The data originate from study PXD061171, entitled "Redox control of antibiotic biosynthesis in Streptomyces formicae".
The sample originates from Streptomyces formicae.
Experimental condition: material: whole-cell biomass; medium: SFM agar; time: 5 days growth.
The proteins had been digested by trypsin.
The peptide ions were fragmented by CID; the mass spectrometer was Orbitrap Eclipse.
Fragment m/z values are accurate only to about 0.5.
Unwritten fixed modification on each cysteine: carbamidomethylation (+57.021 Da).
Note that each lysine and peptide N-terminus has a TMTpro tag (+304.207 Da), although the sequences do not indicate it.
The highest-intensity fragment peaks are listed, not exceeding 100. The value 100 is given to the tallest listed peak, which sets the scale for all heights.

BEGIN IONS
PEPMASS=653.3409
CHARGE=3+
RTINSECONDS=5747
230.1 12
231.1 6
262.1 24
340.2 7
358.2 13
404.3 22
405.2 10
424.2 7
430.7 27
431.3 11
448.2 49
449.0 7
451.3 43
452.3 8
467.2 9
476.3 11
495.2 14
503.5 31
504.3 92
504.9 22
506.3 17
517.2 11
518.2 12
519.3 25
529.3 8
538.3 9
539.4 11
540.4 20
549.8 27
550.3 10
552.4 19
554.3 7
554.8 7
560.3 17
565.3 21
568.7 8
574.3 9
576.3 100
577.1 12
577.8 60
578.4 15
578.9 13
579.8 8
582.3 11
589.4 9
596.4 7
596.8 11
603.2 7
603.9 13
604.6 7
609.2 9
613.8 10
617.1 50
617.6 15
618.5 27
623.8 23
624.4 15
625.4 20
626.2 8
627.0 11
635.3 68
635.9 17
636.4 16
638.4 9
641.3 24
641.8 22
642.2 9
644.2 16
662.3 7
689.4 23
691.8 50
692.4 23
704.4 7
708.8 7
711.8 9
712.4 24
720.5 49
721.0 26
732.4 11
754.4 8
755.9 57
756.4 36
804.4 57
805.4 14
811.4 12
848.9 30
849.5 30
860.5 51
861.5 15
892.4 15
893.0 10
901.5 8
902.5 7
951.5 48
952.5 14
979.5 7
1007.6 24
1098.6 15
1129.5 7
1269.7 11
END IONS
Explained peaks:
262.1  y2 +SR
448.2  y3 +W
519.3  y4 +A
576.3  y5 +G
689.4  y6 +L
804.4  y7 +D
951.5  y8 +F
476.3  y8²⁺
1098.6  y9 +F
549.8  y9²⁺
613.8  y10²⁺ +Q
404.3  b1 +V
503.5  b2 +V
732.4  b5 +GDG
860.5  b6 +Q
1007.6  b7 +F
504.3  b7²⁺
577.8  b8²⁺ +F
1269.7  b9 +D
635.3  b9²⁺
691.8  b10²⁺ +L
720.5  b11²⁺ +G
755.9  b12²⁺ +A
848.9  b13²⁺ +W
892.4  b14²⁺ +S
495.2  b7-H2O²⁺
704.4  a5
577.1  y5+i
805.4  y7+i
861.5  b6+i
952.5  y8+i
Proposed peptides:
#1 VVGDGQFFDLGAWSR, 99%
PTMs: only the fixed ones | Molecular formula: C84[13C]7H133N21[15N]2O25 | Intensity explained: 51% | Backbone bonds with an ion: 12 of 14 | Observed mass: 1957.001 Da | Specificity: one end was not made by the enzyme